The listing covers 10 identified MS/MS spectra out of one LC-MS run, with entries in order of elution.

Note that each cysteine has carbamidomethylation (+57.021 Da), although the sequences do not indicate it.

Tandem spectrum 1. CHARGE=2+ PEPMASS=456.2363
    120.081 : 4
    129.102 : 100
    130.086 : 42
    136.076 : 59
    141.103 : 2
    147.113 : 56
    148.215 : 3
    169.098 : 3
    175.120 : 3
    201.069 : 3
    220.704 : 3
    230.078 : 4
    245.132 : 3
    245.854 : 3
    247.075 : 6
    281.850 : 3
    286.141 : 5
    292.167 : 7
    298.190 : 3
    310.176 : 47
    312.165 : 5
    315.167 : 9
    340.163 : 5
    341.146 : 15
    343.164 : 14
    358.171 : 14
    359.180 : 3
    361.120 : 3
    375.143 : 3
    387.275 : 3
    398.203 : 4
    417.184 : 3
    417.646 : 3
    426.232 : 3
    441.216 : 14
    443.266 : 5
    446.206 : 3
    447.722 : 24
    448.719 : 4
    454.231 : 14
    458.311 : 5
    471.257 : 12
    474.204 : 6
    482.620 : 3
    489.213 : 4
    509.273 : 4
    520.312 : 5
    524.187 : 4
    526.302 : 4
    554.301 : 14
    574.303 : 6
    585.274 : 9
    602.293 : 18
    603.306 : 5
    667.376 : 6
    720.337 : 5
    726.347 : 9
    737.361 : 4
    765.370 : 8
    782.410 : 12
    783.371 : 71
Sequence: KGGDIMYK, 0.99
Modified residues: none; Elemental formula: C40H66N10O12S; Theoretical neutral mass: 910.4582 Da; Intensity explained: 78%; Precursor neutral mass: 910.458 Da
Assignments:
| m/z | ion |
|---|---|
| 129.10 | y1-H2O |
| 130.09 | y1-NH3 |
| 136.08 | immonium Y |
| 147.11 | y1 |
| 169.10 | b2-NH3 |
| 230.08 | internal-GGD |
| 245.13 | internal-IM |
| 286.14 | internal-GDI |
| 292.17 | y2-H2O |
| 310.18 | y2 |
| 340.16 | b4-H2O |
| 341.15 | b4-NH3 |
| 343.16 | internal-GGDI |
| 358.17 | b4 |
| 441.22 | y3 |
| 447.72 | precursor-NH3 2+ |
| 454.23 | b5-NH3 |
| 471.26 | b5 |
| 554.30 | y4 |
| 574.30 | a6 |
| 585.27 | b6-NH3 |
| 602.29 | b6 |
| 726.35 | y6 |
| 783.37 | y7 |

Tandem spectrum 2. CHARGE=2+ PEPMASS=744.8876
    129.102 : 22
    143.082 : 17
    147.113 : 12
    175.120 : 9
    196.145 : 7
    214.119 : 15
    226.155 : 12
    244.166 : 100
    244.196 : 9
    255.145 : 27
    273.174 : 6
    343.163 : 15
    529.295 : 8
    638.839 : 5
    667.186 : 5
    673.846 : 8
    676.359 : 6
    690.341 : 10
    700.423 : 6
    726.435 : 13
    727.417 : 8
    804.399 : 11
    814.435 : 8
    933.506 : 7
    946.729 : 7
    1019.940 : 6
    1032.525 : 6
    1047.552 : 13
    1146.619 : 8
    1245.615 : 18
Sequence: AAAEVNKEFGLDPK, 0.99
Modified residues: none; Elemental formula: C66H105N17O22; Theoretical neutral mass: 1487.7620 Da; Intensity explained: 63%; Precursor neutral mass: 1487.761 Da
Assignments:
| m/z | ion |
|---|---|
| 129.10 | y1-H2O |
| 143.08 | b2 |
| 147.11 | y1 |
| 214.12 | b3 |
| 226.16 | y2-H2O |
| 244.17 | y2 |
| 343.16 | b4 |
| 529.30 | y5 |
| 673.85 | y12 2+ |
| 933.51 | y8 |
| 1047.55 | y9 |
| 1146.62 | y10 |
| 1245.62 | b12 |

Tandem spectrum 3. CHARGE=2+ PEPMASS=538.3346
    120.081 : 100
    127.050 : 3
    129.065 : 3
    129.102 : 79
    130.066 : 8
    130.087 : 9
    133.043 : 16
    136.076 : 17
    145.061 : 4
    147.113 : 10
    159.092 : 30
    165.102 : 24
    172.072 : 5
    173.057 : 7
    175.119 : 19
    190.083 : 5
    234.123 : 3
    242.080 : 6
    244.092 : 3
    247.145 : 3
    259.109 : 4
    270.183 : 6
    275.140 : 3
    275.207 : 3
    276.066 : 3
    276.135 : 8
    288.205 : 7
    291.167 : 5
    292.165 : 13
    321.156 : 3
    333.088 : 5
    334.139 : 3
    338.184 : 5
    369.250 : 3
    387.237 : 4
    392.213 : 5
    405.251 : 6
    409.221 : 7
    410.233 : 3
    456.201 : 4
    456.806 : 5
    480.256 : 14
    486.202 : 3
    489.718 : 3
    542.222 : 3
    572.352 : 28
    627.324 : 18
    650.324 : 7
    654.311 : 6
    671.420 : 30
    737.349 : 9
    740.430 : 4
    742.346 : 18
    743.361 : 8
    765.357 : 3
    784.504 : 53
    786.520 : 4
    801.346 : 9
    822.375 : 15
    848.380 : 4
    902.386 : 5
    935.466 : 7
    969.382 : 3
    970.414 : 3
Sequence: YKLVGGLAVR, 0.99
Modified residues: none; Elemental formula: C50H86N14O12; Theoretical neutral mass: 1074.6550 Da; Intensity explained: 26%; Precursor neutral mass: 1074.655 Da
Assignments:
| m/z | ion |
|---|---|
| 136.08 | immonium Y |
| 175.12 | y1 |
| 270.18 | internal-LVG |
| 275.14 | b2-NH3 |
| 292.17 | b2 |
| 387.24 | b3-H2O |
| 405.25 | b3 |
| 456.81 | y9 2+ |
| 572.35 | y6 |
| 671.42 | y7 |
| 784.50 | y8 |

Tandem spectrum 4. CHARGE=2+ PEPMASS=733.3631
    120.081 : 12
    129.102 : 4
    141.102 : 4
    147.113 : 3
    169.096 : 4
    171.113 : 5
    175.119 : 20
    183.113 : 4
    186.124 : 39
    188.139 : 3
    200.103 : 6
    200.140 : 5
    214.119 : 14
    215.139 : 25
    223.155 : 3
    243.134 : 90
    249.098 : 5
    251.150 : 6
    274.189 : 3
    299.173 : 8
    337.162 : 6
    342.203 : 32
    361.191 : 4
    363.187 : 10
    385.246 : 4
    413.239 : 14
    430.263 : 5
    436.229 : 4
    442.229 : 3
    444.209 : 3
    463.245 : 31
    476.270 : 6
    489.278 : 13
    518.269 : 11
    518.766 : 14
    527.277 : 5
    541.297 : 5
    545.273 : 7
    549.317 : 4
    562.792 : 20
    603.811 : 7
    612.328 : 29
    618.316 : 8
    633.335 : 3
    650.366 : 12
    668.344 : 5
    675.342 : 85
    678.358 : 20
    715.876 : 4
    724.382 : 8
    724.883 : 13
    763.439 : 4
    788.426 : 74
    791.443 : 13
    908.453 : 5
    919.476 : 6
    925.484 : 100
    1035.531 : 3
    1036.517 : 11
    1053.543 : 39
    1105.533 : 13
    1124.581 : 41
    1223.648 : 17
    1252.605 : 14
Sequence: NVFGESDQLISEK, 0.90
Modified residues: none; Elemental formula: C63H100N16O24; Theoretical neutral mass: 1464.7096 Da; Intensity explained: 12%; Precursor neutral mass: 1464.712 Da
Assignments:
| m/z | ion |
|---|---|
| 120.08 | immonium F |
| 129.10 | y1-H2O |
| 147.11 | y1 |
| 186.12 | a2 |
| 214.12 | b2 |
| 361.19 | b3 |
| 363.19 | y3 |
| 476.27 | y4 |
| 919.48 | y8 |
| 1105.53 | y10 |
| 1252.61 | y11 |

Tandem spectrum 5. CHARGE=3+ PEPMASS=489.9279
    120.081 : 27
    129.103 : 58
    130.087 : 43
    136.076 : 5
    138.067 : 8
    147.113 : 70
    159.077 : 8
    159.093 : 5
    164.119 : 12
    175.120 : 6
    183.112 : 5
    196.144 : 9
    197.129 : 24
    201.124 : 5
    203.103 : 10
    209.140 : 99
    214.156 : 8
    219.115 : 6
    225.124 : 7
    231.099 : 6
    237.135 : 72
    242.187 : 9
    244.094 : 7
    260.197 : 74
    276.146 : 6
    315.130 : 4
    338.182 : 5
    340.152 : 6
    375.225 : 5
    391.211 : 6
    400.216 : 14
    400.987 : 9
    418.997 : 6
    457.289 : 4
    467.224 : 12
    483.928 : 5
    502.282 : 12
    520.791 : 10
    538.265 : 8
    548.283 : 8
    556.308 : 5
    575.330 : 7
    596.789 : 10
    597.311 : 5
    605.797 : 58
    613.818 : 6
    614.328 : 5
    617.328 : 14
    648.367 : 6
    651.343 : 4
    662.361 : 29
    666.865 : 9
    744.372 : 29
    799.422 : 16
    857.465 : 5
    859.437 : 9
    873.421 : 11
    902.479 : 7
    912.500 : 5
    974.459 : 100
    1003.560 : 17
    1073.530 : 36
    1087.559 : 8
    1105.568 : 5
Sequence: QLDAGALHSWLTR, 0.90
Modified residues: none; Elemental formula: C65H102N20O19; Theoretical neutral mass: 1466.7630 Da; Intensity explained: 14%; Precursor neutral mass: 1466.762 Da
Assignments:
| m/z | ion |
|---|---|
| 159.09 | immonium W |
| 175.12 | y1 |
| 214.16 | a2 |
| 225.12 | b2-NH3 |
| 340.15 | b3-NH3 |
| 391.21 | y6-H2O 2+ |
| 400.22 | y6 2+ |
| 467.22 | b5-H2O |
| 483.93 | precursor-H2O 3+ |
| 520.79 | y9 2+ |
| 538.27 | b6-H2O |
| 556.31 | y10 2+ |
| 575.33 | y4 |
| 613.82 | y11 2+ |
| 651.34 | b7-H2O |
| 662.36 | y5 |
| 799.42 | y6 |
| 912.50 | y7 |

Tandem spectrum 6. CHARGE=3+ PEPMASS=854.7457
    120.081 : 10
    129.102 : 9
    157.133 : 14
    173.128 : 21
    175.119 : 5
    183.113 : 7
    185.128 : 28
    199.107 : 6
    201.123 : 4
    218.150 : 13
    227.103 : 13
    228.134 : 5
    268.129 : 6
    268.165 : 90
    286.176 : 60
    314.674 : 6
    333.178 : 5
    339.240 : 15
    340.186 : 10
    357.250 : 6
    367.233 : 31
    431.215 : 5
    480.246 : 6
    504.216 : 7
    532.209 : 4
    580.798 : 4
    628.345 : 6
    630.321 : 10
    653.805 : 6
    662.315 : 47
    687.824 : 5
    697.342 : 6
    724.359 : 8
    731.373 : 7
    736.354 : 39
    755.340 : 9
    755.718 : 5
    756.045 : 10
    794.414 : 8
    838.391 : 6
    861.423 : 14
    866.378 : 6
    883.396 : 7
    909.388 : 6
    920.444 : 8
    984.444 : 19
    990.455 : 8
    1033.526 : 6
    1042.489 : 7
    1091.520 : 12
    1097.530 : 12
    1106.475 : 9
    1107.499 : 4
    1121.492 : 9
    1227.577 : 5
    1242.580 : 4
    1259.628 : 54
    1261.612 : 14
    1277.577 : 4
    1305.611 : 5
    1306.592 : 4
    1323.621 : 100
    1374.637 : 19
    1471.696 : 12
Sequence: (-17.03)-QADPHGKFNLPPGVMEHFETATR, 0.90
Modified residues: cyclisation to pyroglutamate on the N-terminus; Elemental formula: C114H168N32O34S; Theoretical neutral mass: 2561.2121 Da; Intensity explained: 18%; Precursor neutral mass: 2561.215 Da
Assignments:
| m/z | ion |
|---|---|
| 120.08 | immonium F |
| 175.12 | y1 |
| 431.22 | y7 2+ |
| 504.22 | a5 |
| 532.21 | b5 |
| 687.82 | y12 2+ |
| 724.36 | y6 |
| 736.35 | y13 2+ |
| 861.42 | y7 |
| 990.46 | y8 |
| 1091.52 | b10 |
| 1121.49 | y9 |
| 1277.58 | y11 |
| 1374.64 | y12 |
| 1471.70 | y13 |
Probable co-eluting peptide: ALTVPELTQQM(+15.99)FDAK (2+), giving b2 185.13, y2 218.15, b3 286.18, y4 480.25, y6 755.34, y7 883.40, y8 984.44, y9 1097.53, y11 1323.62

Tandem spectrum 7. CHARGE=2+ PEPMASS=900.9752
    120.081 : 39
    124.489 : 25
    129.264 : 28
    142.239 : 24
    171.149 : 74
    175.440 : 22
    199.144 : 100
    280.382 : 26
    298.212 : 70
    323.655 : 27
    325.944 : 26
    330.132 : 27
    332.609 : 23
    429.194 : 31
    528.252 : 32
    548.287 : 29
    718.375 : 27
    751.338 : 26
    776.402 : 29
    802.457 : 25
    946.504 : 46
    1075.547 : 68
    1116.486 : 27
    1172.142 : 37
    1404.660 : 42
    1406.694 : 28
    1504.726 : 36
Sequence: VVVVDDVEAVEVCGALK, 0.90
Modified residues: only the fixed ones; Elemental formula: C78H133N19O27S; Theoretical neutral mass: 1799.9339 Da; Intensity explained: 49%; Precursor neutral mass: 1799.936 Da
Assignments:
| m/z | ion |
|---|---|
| 171.15 | a2 |
| 199.14 | b2 |
| 298.21 | b3 |
| 330.13 | internal-VDD |
| 548.29 | y5 |
| 776.40 | y7 |
| 946.50 | y9 |
| 1075.55 | y10 |
| 1404.66 | y13 |

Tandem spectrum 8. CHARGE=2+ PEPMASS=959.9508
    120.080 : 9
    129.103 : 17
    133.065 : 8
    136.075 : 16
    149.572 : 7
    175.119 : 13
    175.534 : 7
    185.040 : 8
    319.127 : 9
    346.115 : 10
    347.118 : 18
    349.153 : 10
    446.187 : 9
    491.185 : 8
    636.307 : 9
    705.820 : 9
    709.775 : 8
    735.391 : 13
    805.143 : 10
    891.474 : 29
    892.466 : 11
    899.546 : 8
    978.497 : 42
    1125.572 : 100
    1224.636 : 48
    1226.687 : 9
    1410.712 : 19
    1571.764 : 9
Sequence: YGQCWVFSAVATTICR, 0.90
Modified residues: only the fixed ones; Elemental formula: C85H127N23O24S2; Theoretical neutral mass: 1917.8866 Da; Intensity explained: 68%; Precursor neutral mass: 1917.887 Da
Assignments:
| m/z | ion |
|---|---|
| 120.08 | immonium F |
| 136.08 | immonium Y |
| 175.12 | y1 |
| 346.12 | internal-GQC |
| 347.12 | internal-CW |
| 349.15 | b3 |
| 446.19 | internal-CWV |
| 891.47 | y8 |
| 978.50 | y9 |
| 1125.57 | y10 |
| 1224.64 | y11 |
| 1410.71 | y12 |

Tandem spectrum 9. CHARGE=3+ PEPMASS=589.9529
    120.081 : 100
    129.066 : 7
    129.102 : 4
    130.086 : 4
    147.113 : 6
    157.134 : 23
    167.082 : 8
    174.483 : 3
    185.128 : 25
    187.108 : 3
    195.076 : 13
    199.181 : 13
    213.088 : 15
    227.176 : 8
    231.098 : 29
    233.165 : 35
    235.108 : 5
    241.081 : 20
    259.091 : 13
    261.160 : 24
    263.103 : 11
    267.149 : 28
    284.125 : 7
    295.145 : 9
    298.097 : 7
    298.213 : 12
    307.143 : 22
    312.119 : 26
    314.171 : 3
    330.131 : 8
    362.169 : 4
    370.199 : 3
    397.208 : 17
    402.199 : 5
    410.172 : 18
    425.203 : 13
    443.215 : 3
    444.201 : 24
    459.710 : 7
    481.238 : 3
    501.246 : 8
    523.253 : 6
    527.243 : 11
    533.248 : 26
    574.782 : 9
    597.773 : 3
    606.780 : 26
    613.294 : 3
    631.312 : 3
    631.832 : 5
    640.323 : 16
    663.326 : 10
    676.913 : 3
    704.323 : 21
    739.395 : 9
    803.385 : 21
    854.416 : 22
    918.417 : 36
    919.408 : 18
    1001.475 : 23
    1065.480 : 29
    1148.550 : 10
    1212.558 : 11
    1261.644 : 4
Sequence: EEALILFDVFM(+15.99)HCK, 0.90; alternatively EEALIFLDVFM(+15.99)HCK, 0.05
The order of two neighbouring residues is in doubt.
Modified residues: oxidation on M11; Elemental formula: C80H122N18O23S2; Theoretical neutral mass: 1766.8372 Da; Intensity explained: 41%; Precursor neutral mass: 1766.837 Da
Assignments under the best match:
| m/z | ion |
|---|---|
| 120.08 | immonium F |
| 129.10 | y1-H2O |
| 130.09 | y1-NH3 |
| 147.11 | y1 |
| 231.10 | a2 |
| 241.08 | b2-H2O |
| 259.09 | b2 |
| 298.21 | internal-ALI |
| 307.14 | y2 |
| 312.12 | b3-H2O |
| 314.17 | internal-EAL |
| 330.13 | b3 |
| 362.17 | internal-FDV |
| 425.20 | b4-H2O |
| 443.22 | b4 |
| 444.20 | y3 |
| 527.24 | y4-CH4SO |
| 574.78 | y9-CH4SO 2+ |
| 597.77 | y9-H2O 2+ |
| 606.78 | y9 2+ |
| 663.33 | y10 2+ |
| 1148.55 | y9-CH4SO |
| 1212.56 | y9 |
| 1261.64 | y10-CH4SO |

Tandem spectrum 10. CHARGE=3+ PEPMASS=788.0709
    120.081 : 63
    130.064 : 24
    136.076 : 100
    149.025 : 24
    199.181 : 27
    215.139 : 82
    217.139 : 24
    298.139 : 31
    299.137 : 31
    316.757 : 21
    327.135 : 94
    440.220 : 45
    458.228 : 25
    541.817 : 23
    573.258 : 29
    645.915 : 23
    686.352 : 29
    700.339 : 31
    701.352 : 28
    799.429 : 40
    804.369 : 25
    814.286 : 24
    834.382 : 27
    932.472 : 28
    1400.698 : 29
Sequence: YYILPEALPM(+15.99)ENLLIDEGPR, 0.90
Modified residues: oxidation on M10; Elemental formula: C108H168N24O33S; Theoretical neutral mass: 2361.1926 Da; Intensity explained: 49%; Precursor neutral mass: 2361.191 Da
Assignments:
| m/z | ion |
|---|---|
| 136.08 | immonium Y |
| 298.14 | internal-PEA |
| 299.14 | a2 |
| 327.14 | b2 |
| 440.22 | b3 |
| 458.23 | y4 |
| 573.26 | y5 |
| 686.35 | y6 |
| 700.34 | y12 2+ |
| 799.43 | y7 |

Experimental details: Digestion of the proteins employed trypsin. Acquired on Q Exactive HF.